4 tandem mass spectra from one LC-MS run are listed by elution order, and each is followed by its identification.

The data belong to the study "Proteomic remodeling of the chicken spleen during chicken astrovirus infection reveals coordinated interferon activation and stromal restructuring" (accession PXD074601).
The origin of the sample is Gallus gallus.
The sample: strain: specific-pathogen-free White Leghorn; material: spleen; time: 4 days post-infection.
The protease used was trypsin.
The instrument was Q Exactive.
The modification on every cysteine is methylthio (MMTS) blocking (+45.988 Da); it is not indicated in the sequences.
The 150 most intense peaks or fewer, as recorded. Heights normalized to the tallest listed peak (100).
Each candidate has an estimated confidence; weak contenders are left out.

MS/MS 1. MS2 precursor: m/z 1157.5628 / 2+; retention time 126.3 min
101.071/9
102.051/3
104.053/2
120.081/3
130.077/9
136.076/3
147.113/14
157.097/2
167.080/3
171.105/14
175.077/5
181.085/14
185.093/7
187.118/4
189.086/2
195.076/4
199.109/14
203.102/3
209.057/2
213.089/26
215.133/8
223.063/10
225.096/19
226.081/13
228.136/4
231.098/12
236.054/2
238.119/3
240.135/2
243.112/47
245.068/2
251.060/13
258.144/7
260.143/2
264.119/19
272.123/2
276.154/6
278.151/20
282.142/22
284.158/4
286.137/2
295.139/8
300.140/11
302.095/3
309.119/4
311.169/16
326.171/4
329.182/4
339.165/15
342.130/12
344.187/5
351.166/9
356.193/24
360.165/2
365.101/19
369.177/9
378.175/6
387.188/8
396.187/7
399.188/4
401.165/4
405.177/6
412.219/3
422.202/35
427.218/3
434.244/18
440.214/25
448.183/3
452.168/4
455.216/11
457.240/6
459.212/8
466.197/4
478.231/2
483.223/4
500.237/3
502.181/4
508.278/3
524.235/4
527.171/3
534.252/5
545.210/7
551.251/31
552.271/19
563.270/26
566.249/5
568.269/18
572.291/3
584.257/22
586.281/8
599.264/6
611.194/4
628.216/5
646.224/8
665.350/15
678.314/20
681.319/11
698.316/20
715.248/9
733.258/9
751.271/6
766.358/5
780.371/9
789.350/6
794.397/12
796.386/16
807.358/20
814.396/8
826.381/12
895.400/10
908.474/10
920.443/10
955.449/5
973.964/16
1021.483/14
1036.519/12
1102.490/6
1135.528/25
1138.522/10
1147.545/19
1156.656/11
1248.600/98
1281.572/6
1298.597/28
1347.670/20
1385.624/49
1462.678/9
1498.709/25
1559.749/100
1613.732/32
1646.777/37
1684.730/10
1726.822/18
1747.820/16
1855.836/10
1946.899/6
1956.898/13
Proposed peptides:
  QNLTELDLSYNTLEDEGVMK isolated at M+2 (confidence 90%)
Bonds covered: 16 of 19
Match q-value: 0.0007
Order not fixed by the main ion series: Q1-N2, D15-E16, G17-V18
Peak annotations:
- 1385.624: y12
- 243.112: b2
- 1613.732: y14
- 1298.597: y11
- 440.214: b4-NH3
- 1498.709: y13
- 1135.528: y10
- 356.193: b3
- 678.314: y6
- 807.358: y7
- 278.151: y2
- 225.096: b2-H2O
- 1147.545: p-H2O 2+
- 1726.822: y15
- 434.244: y4
- 568.269: y10 2+
- 311.169: int NLT-H2O
- 796.386: b7-H2O
- 339.165: b3-NH3
- 147.113: y1
- 1021.483: y9
- 1956.898: y17
- 226.081: b2-NH3
- 920.443: y8
- 1855.836: y16
- 101.071: a1
- 814.396: b7
- 586.281: b5
- 789.350: y7-H2O
- 457.240: b4
- 1281.572: y11-NH3
- 401.165: int DEGV
- 329.182: int NLT
- 136.076: imm. Y
- 260.143: y2-H2O
- 478.231: int LSYN
- 104.053: imm. M

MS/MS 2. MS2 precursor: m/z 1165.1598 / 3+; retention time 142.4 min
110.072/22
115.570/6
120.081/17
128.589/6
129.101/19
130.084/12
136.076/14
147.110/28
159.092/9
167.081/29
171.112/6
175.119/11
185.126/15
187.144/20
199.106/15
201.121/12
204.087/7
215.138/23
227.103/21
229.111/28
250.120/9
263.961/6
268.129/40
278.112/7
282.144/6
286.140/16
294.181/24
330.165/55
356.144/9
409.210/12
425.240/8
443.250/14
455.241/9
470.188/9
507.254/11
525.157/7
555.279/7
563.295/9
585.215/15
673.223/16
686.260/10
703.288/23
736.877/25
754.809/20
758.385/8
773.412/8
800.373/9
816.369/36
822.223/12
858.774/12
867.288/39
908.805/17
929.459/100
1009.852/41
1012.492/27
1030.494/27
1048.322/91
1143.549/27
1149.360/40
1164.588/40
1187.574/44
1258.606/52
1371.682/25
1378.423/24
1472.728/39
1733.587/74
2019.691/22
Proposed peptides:
  KDQESDLITIDLTPSTPEENDTPECCDDFK isolated at M+3 (confidence 99%)
Bonds covered: 16 of 29
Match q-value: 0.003
Organism: Gallus gallus
Order not fixed by the main ion series: K1-D6, I10-D11, P14-T16, P17-E19, N20-D21, P23-E24, C26-D27
Peak annotations:
- 929.459: b8
- 1048.322: y8
- 1733.587: y14
- 330.165: int TID
- 1258.606: b11
- 1009.852: y17 2+
- 268.129: int TPS-H2O
- 1149.360: y9
- 867.288: y14 2+
- 1472.728: b13
- 816.369: b7
- 147.110: y1
- 1030.494: b9
- 1012.492: b9-H2O
- 736.877: b13 2+
- 1371.682: b12
- 1378.423: y11
- 294.181: y2
- 215.138: int IT
- 703.288: b6
- 227.103: b2-NH3
- 187.144: int IT-CO
- 129.101: y1-H2O
- 120.081: imm. F
- 908.805: y15-H2O 2+
- 286.140: int TPS
- 673.223: y5
- 199.106: int TP
- 585.215: int PEEND
- 858.774: y14-NH3 2+
- 822.223: y6
- 409.210: y3
- 130.084: y1-NH3
- 686.260: b6-NH3
- 563.295: b10-H2O 2+
- 470.188: int PEEN
- 356.144: int PEE
- 171.112: int TP-CO

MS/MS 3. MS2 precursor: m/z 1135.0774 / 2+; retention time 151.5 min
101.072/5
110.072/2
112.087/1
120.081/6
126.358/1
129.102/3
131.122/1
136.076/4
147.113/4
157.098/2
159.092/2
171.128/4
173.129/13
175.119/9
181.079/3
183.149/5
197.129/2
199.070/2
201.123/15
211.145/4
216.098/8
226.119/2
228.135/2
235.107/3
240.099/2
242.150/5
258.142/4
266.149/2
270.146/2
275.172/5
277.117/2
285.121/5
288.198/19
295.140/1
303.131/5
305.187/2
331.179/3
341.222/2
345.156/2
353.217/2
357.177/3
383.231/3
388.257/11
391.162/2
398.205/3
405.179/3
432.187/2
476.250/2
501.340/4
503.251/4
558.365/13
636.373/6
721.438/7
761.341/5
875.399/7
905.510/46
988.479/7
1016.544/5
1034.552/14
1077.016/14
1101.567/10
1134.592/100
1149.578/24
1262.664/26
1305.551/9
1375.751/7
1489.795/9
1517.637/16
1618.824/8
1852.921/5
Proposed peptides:
  SLSQSFENLLDEPSYGLLQK isolated at M+1 (confidence 99%)
Bonds covered: 15 of 19
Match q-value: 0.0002
Order not fixed by the main ion series: S1-L2, S3-Q4, P13-Y15
Peak annotations:
- 905.510: y8
- 1262.664: y11
- 1149.578: y10
- 201.123: b2
- 1034.552: y9
- 558.365: y5
- 173.129: a2
- 388.257: y3
- 1101.567: b10-H2O
- 1489.795: y13
- 1618.824: y14
- 216.098: int SQ
- 1375.751: y12
- 988.479: b9-H2O
- 875.399: b8-H2O
- 120.081: imm. F
- 285.121: int SQS-H2O
- 303.131: int SQS
- 1016.544: y9-H2O
- 761.341: b7-H2O
- 242.150: int LQ
- 275.172: y2
- 101.072: imm. Q
- 1852.921: y16
- 147.113: y1
- 503.251: b5
- 258.142: y2-NH3
- 136.076: imm. Y
- 501.340: y4
- 129.102: y1-H2O
- 357.177: int ENL
- 405.179: int PSYG
- 235.107: int SF
- 398.205: b4-H2O
- 341.222: int NLL
- 270.146: b3-H2O
- 228.135: int NL
- 391.162: int FEN
- 277.117: int FE

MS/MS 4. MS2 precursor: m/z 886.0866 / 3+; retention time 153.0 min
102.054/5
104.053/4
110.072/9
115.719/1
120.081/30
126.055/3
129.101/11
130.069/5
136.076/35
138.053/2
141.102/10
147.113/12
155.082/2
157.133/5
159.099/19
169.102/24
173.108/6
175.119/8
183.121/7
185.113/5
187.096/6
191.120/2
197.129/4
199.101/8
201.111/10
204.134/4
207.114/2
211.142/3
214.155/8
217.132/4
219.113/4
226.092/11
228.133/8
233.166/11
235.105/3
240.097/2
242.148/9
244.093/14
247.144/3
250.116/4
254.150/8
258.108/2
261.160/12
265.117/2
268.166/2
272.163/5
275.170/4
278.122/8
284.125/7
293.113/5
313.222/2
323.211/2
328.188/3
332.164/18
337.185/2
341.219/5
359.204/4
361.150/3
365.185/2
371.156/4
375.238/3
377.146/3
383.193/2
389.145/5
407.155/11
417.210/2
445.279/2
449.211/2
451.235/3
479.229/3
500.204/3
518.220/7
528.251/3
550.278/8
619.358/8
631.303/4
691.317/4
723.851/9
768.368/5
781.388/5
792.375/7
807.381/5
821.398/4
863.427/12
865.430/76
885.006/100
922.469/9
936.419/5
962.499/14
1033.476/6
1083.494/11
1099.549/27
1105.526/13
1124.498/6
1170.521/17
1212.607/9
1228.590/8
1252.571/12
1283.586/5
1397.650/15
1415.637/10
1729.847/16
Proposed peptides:
  ENYENYIPADSFIHVEDFLSPR isolated at M+1 (confidence 90%)
Bonds covered: 10 of 21
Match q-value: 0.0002
Order not fixed by the main ion series: E1-N2, E4-I7, P8-A9, D10-I13, E16-D17, F18-L19, S20-P21
Peak annotations:
- 865.430: y15 2+
- 136.076: imm. Y
- 120.081: imm. F
- 1099.549: y9
- 1729.847: y15
- 244.093: b2
- 962.499: y8
- 863.427: y7
- 407.155: b3
- 110.072: imm. H
- 619.358: y5
- 175.119: y1
- 228.133: y4-NH3 2+
- 550.278: y9 2+
- 284.125: int PAD
- 781.388: y13 2+
- 102.054: a1
- 389.145: b3-H2O
- 359.204: y3
- 371.156: int PADS